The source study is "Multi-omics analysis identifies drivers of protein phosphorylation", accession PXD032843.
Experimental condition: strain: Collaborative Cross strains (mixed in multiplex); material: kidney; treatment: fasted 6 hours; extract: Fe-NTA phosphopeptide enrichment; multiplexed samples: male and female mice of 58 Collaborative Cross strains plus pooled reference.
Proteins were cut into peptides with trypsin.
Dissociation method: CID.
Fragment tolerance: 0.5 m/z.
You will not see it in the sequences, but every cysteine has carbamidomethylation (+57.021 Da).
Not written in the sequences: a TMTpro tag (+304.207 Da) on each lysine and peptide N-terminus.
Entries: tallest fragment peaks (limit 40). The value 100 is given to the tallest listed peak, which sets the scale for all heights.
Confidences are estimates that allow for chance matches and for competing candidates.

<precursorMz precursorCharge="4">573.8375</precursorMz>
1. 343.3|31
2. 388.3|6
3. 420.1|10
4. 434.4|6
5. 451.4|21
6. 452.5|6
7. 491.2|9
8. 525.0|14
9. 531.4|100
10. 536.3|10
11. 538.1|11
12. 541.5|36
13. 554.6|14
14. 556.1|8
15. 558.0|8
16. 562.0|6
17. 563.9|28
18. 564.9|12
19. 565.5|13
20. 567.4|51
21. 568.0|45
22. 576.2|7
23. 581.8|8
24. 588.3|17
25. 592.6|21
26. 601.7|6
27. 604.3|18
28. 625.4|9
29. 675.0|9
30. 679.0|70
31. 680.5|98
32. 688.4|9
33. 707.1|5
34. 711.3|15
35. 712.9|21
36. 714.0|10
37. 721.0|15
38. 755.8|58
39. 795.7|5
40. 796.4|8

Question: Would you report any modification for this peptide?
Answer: Yes. What should be reported: phosphorylation on S9.

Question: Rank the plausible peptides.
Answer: DAIPKPPLS[Phospho]PHK
P(correct): 99%
Competing matches: -

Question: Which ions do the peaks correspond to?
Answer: y3++ at 343.3; b1 at 420.1; y1 at 451.4; y1 M+1 at 452.5; b2 at 491.2; y9+++ at 563.9; b5++ at 567.4; a3 at 576.2; y2 at 588.3; b3 at 604.3; b8++ at 721.0; b9-H3PO4++ at 755.8

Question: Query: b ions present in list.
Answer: b1, b2, b3, b5 and b8.

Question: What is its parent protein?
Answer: BEN domain-containing protein 5 (Bend5, Q8C6D4), residues 353 to 364.